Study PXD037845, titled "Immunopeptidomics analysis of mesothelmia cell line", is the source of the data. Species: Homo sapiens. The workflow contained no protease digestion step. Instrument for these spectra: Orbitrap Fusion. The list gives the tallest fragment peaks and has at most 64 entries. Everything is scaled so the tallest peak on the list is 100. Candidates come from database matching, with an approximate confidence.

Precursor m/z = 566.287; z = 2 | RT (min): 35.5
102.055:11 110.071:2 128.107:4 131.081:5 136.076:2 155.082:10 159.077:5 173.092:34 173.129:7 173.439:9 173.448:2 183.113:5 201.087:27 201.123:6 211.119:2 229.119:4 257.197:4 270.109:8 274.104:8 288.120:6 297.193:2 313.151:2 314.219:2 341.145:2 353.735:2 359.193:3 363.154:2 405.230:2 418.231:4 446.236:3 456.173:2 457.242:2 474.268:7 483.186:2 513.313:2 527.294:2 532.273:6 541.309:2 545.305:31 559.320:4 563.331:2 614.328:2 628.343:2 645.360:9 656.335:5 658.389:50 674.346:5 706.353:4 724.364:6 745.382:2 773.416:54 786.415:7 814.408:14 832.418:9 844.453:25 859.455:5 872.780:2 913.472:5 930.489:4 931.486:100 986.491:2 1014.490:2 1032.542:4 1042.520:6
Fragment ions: 474.268 (y4), 545.305 (y5 +A), 658.389 (y6 +I), 773.416 (y7 +D), 844.453 (y8 +A), 931.486 (y9 +S), 201.087 (b2 +AE), 288.120 (b3 +S), 814.408 (b8), 1014.490 (b10 +AE), 229.119 (y2-H2O), 457.242 (y4-NH3), 527.294 (y5-H2O), 913.472 (y9-H2O), 1042.520 (y10-H2O), 270.109 (b3-H2O), 341.145 (b4-H2O), 456.173 (b5-H2O), 173.092 (a2), 786.415 (a8), 986.491 (a10), 131.081 (int. SA-CO), 159.077 (int. SA), 274.104 (int. SAD), 102.055 (Imm-E)
Hits: {"AESADIARAEV": "secure, 99%"}
Molecular formula: C46H78N14O19; Calculated mass: 1130.5568 Da; Intensity explained: 74%; Backbone bonds with an ion: 8 of 10; Observed mass: 1130.559 Da
Likely interfering peptide: VTADVINAAEK (2+), giving 201.123 (b2), 418.231 (y4), 532.273 (y5), 645.360 (y6), 859.455 (y8), 930.489 (y9)